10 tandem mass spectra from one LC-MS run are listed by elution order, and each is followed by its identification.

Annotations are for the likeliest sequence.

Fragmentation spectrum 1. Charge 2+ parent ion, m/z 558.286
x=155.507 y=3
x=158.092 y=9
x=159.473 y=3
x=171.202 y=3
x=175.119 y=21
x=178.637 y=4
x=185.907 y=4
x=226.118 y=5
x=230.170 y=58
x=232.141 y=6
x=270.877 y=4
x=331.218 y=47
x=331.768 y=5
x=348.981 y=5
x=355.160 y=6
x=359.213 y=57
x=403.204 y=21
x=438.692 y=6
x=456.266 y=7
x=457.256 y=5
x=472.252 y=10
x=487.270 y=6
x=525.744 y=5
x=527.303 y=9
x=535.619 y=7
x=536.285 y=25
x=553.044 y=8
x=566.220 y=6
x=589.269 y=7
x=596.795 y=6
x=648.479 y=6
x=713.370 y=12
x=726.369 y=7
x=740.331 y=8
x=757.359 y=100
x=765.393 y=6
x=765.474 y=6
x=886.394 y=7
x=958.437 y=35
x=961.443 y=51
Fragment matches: 158.09: y1-17; 175.12: y1; 226.12: PAG internal; 230.17: whole tag; 232.14: y2; 331.22: a1; 355.16: PAGE internal; 359.21: b1; 403.20: y4; 456.27: b2; 527.30: b3; 589.27: y6; 713.37: b5; 740.33: y8-17; 757.36: y8
Possible sequences:
  (tmt)-EPAGENGGR (0.98)
Share of listed intensity explained: 61% | Taxon: Homo sapiens | Observed mass: 1114.557 Da

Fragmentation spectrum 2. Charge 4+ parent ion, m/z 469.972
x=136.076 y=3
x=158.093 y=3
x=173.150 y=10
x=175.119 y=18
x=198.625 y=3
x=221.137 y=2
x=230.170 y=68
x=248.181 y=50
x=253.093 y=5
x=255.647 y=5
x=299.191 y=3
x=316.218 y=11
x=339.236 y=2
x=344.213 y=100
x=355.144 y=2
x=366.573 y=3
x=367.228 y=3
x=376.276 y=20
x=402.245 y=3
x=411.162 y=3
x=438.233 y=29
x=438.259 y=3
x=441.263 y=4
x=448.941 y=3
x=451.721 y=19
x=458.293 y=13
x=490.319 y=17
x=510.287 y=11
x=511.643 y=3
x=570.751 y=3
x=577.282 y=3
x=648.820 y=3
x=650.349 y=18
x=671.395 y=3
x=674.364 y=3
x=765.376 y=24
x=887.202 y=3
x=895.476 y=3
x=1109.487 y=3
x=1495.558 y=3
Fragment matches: 230.17: whole tag; 253.09: HD internal; 316.22: a1; 344.21: b1; 376.28: y1; 411.16: DGTH internal; 441.26: b2; 451.72: y5^2+; 490.32: y2; 650.35: y3; 765.38: y4
Possible sequences:
  (tmt)-NPC(cam)TDGTHDC(cam)NK(tmt) (0.99)
Share of listed intensity explained: 59% | Taxon: Homo sapiens | Observed mass: 1875.859 Da

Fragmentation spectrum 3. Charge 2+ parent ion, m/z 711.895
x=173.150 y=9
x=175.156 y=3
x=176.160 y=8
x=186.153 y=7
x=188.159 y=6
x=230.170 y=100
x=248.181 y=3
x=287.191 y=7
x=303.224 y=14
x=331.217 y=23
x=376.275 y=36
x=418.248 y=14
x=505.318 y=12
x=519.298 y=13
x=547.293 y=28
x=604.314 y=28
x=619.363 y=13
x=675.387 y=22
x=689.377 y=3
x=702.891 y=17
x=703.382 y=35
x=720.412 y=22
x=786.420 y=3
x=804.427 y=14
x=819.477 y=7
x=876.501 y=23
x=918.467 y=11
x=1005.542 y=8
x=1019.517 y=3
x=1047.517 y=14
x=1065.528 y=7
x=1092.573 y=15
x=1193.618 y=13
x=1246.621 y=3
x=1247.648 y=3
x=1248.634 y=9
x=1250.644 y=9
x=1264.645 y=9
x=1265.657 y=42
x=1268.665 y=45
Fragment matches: 230.17: whole tag; 303.22: a1; 331.22: b1; 376.28: y1; 418.25: b2; 505.32: y2; 519.30: a3; 547.29: b3; 604.31: b4; 619.36: y3; 675.39: a5; 702.89: precursor-18^2+; 703.38: b5; 720.41: y4; 786.42: b6-18; 804.43: b6; 819.48: y5; 876.50: y6; 918.47: b7; 1005.54: y7; 1019.52: a8; 1047.52: b8; 1092.57: y8
Possible sequences:
  (tmt)-TSEGVTNEK(tmt) (0.99)
Share of listed intensity explained: 72% | Taxon: Homo sapiens | Observed mass: 1421.775 Da

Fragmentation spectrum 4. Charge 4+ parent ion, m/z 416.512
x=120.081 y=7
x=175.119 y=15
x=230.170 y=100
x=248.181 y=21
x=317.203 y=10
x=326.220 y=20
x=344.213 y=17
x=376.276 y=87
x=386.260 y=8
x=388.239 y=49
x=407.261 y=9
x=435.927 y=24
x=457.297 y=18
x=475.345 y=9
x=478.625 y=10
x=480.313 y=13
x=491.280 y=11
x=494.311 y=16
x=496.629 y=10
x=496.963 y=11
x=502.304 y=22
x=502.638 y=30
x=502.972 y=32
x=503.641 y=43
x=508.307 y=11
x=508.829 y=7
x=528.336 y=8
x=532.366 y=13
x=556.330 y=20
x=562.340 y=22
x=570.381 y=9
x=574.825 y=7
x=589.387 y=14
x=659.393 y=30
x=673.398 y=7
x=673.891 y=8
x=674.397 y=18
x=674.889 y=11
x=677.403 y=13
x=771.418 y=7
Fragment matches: 120.08: imm. F; 230.17: whole tag; 344.21: b1; 376.28: y1; 491.28: b2; 494.31: b4-17^2+; 508.83: y5^2+; 562.34: y3; 659.39: y4
Possible sequences:
  (tmt)-NFRK(tmt)PGEK(tmt) (0.99)
Share of listed intensity explained: 37% | Taxon: Homo sapiens | Observed mass: 1662.019 Da
Probable second peptide in the scan: (tmt)-SAPATGGVK(tmt), 3+, precursor 415.92. Ions: 388.24: b2; 475.35: y2; 532.37: y3; 556.33: b4; 589.39: y4; 771.42: b7

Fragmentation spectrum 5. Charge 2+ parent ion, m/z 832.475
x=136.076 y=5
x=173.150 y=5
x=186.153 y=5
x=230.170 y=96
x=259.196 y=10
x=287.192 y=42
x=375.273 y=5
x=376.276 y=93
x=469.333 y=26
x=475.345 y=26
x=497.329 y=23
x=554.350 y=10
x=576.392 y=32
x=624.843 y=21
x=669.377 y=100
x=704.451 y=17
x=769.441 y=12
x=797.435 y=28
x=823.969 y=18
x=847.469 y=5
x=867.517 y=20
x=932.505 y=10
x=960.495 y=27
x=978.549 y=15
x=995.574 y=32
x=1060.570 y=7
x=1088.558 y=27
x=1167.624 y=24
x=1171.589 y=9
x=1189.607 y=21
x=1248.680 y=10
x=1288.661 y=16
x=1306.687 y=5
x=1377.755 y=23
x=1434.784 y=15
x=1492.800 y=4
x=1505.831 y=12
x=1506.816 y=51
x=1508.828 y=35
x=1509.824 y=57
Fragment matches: 136.08: imm. Y; 230.17: whole tag; 259.20: a1; 287.19: b1; 376.28: y1; 469.33: a3; 475.35: y2; 497.33: b3; 554.35: b4; 576.39: y3; 669.38: b5; 704.45: y4; 769.44: a6; 797.44: b6; 823.97: precursor-17^2+; 867.52: y5; 932.51: a7; 960.50: b7; 978.55: y6-17; 995.57: y6; 1060.57: a8; 1088.56: b8; 1167.62: y8; 1171.59: b9-18; 1189.61: b9; 1377.76: y10
Possible sequences:
  (tmt)-GPLGDQYQTVK(tmt) (0.99)
Share of listed intensity explained: 75% | Taxon: Homo sapiens | Observed mass: 1662.935 Da

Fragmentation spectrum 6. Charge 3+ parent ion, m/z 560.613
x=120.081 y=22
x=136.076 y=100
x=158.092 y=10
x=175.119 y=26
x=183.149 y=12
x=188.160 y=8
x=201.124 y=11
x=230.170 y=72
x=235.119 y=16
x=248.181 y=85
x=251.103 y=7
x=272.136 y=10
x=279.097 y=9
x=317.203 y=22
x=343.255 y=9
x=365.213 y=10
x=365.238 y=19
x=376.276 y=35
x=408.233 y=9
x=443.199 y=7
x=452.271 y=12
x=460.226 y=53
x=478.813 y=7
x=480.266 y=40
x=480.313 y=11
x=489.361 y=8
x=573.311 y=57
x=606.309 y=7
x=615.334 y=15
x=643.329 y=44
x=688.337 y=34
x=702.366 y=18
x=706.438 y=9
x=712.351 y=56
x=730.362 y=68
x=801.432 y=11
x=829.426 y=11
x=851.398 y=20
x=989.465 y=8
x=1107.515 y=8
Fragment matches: 136.08: imm. Y; 158.09: y1-17; 175.12: y1; 230.17: whole tag; 251.10: YS internal; 272.14: y2-17; 279.10: YD internal; 317.20: b1; 443.20: y4-17; 452.27: a2; 460.23: y4; 480.27: b2; 573.31: y5; 615.33: a3; 643.33: b3; 688.34: y6; 702.37: a4; 712.35: b4-18; 730.36: b4; 801.43: a5; 829.43: b5; 851.40: y7; 1107.52: b7
Possible sequences:
  (tmt)-SYYSVYDLGNNR (0.99)
Share of listed intensity explained: 71% | Taxon: Homo sapiens | Observed mass: 1678.817 Da

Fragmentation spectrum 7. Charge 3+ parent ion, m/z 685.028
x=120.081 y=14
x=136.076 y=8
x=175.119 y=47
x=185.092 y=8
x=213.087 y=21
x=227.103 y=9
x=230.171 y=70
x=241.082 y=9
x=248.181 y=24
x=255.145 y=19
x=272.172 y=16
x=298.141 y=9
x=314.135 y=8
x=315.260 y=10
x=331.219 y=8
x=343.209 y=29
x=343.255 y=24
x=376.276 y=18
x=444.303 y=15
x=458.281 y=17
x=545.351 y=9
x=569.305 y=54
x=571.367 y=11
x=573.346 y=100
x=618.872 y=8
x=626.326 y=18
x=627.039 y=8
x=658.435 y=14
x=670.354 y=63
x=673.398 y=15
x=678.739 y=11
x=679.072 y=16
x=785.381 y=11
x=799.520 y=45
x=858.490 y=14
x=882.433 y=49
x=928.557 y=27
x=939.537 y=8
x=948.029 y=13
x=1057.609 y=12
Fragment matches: 175.12: y1; 185.09: PD-28 internal; 213.09: PD internal; 227.10: PE internal; 230.17: whole tag; 255.15: y2-17; 272.17: y2; 298.14: PEA internal; 314.14: PDT internal; 315.26: a1; 343.21: y3; 343.26: b1; 444.30: b2; 545.35: a3; 569.31: y5; 573.35: b3; 670.35: y6; 785.38: y7; 799.52: b5; 882.43: y8; 928.56: b6; 1057.61: b7
Possible sequences:
  (tmt)-LTELLEENPDTPEAPR (0.99)
Share of listed intensity explained: 74% | Taxon: Homo sapiens | Observed mass: 2052.062 Da

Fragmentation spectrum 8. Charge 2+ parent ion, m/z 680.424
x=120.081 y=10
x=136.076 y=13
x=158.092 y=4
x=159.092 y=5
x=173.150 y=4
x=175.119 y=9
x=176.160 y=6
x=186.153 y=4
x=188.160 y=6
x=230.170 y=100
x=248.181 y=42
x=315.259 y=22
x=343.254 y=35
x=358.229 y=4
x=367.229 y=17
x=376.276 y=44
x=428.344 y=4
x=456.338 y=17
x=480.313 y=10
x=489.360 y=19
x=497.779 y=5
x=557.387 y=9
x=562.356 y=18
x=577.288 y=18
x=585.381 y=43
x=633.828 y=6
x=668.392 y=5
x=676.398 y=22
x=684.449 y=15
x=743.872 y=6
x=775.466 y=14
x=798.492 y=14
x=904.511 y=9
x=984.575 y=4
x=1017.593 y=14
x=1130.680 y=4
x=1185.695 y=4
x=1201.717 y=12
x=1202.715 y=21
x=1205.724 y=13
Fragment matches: 159.09: imm. W; 230.17: whole tag; 315.26: a1; 343.25: b1; 376.28: y1; 428.34: a2; 456.34: b2; 557.39: a3; 562.36: y2; 585.38: b3; 676.40: y3; 684.45: b4; 775.47: y4; 798.49: b5; 904.51: y5; 984.58: b6; 1017.59: y6
Possible sequences:
  (tmt)-LLEVNWK(tmt) (0.99)
Share of listed intensity explained: 62% | Taxon: Homo sapiens | Observed mass: 1358.833 Da

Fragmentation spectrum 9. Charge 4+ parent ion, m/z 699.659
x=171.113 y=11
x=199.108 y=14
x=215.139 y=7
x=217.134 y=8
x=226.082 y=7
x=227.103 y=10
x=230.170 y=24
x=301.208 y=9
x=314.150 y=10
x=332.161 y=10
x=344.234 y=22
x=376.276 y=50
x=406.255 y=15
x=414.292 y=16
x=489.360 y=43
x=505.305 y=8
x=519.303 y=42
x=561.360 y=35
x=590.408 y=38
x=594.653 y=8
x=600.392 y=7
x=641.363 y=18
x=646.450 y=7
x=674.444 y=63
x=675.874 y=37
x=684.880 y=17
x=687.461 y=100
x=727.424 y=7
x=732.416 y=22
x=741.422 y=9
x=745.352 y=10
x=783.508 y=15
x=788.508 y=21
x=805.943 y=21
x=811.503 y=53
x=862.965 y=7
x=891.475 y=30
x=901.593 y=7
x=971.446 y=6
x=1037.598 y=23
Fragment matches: 171.11: GL internal; 199.11: TP internal; 215.14: LT internal; 227.10: PE internal; 230.17: whole tag; 301.21: b1; 314.15: PFS-18 internal; 332.16: PFS internal; 344.23: y4^2+; 376.28: y1; 406.26: b5^2+; 414.29: b2; 489.36: y2; 519.30: b7^2+; 561.36: b3; 590.41: y3; 641.36: b9^2+; 646.45: a4; 674.44: b4; 675.87: b10-18^2+; 684.88: b10^2+; 687.46: y4; 732.42: b11-18^2+; 741.42: b11^2+; 783.51: a5; 788.51: y5; 805.94: b12^2+; 811.50: b5; 862.97: b13^2+; 891.48: b14^2+; 901.59: y6; 1037.60: b7
Possible sequences:
  (tmt)-AIFLHPEPFSIENGLLTPTLK(tmt) (0.99)
Share of listed intensity explained: 93% | Taxon: Homo sapiens | Observed mass: 2794.607 Da

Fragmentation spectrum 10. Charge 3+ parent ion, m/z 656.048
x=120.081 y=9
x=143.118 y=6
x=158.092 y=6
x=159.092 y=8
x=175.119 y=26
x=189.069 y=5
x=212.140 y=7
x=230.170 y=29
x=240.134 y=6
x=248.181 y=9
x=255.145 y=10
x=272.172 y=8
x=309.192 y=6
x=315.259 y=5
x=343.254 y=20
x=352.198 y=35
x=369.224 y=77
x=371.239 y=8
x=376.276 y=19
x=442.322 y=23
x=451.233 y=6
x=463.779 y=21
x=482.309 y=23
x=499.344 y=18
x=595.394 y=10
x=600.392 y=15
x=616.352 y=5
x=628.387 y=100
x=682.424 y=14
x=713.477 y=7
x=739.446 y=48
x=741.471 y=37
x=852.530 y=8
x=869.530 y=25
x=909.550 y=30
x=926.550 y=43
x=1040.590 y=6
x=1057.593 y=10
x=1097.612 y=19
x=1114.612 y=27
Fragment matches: 158.09: y1-17; 175.12: y1; 189.07: GM internal; 230.17: whole tag; 255.15: y2-17; 272.17: y2; 315.26: a1; 343.25: b1; 352.20: y3-17; 369.22: y3; 442.32: b2; 482.31: y4; 499.34: b3; 595.39: y5; 600.39: a4; 628.39: b4; 682.42: y6; 713.48: a5; 739.45: y7; 741.47: b5; 852.53: y8; 869.53: b6; 909.55: y9; 926.55: b7; 1040.59: y10; 1057.59: b8; 1097.61: y11; 1114.61: b9
Possible sequences:
  (tmt)-LVGELQGMGLGSLLPPR (0.99)
Share of listed intensity explained: 86% | Taxon: Homo sapiens | Observed mass: 1965.122 Da

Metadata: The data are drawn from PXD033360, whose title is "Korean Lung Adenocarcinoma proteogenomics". Sample origin: Homo sapiens. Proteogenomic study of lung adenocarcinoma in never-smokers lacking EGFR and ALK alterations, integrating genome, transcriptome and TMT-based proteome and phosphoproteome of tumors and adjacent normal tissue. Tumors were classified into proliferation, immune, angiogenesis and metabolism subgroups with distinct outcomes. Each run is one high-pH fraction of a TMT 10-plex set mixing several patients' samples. The sample: material: lung tissue; clinical group: never-smoker lung adenocarcinoma without EGFR or ALK alteration; extract: tryptic peptides, high-pH reversed-phase fraction, global proteome; fraction: 22. Protease for the digest: trypsin. Note that the data were acquired on Q Exactive with HCD fragmentation.